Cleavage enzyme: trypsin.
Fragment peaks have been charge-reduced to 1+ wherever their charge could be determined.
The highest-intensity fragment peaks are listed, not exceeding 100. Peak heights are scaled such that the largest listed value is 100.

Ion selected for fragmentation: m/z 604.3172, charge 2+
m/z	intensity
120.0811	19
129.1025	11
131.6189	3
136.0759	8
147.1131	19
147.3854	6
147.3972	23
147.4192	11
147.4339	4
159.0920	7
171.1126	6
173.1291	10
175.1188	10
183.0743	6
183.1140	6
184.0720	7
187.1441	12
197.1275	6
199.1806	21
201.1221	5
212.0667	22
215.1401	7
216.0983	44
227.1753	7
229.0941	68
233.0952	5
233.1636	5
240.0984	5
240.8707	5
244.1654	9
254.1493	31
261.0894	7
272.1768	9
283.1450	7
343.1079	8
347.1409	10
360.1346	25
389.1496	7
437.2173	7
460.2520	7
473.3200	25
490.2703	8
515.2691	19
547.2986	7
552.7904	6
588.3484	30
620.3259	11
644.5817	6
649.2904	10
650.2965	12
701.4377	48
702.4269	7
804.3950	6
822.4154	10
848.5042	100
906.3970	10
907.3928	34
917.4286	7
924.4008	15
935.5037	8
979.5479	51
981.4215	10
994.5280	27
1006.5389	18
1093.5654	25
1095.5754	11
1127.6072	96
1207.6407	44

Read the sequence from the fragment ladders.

For precursor m/z 604.3172 and charge 2+: neutral mass 1206.620 Da.

y series, C-terminal end first, starting from the mass of water plus a proton (19.018):
y1 147.1131: +128.0953 = K
y ion 473.3200: +326.2069 = an unassigned stretch
y ion 588.3484: +115.0284 = D
y ion 701.4377: +113.0893 = L/I
y ion 848.5042: +147.0665 = F
y ion 979.5479: +131.0437 = M
Intact peptide (MH+) less the final y ion: 228.08 = tentatively M + P, or N + N, order unknown

b-ion series, N-terminus onward, starting at 1.007 (a proton):
b2 229.0941: +228.0868 = tentatively M + P, or N + N, order unknown
b3 360.1346: +131.0405 = M

So far the sequence reads {228.0868}MFLD{326.2069}K, with masses in place of the unread parts. Each L may be isoleucine.

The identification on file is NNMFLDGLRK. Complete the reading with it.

228.0868: NN, 228.086 by calculation
326.2069: GLR, 326.207 by calculation
Its calculated mass is 1206.618 Da, and the precursor gives 1206.620.

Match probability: 99%
Fragment assignments:
- y7, 848.5042
- b2, 229.0941
- y8, 979.5479
- y6, 701.4377
- y5, 588.3484
- y4, 473.3200
- b3, 360.1346
- b2-NH3, 212.0667
- immonium F, 120.0811
- y1, 147.1131
- y1-H2O, 129.1025
- b3-NH3, 343.1079
- y8^2+, 490.2703
- y9^2+, 547.2986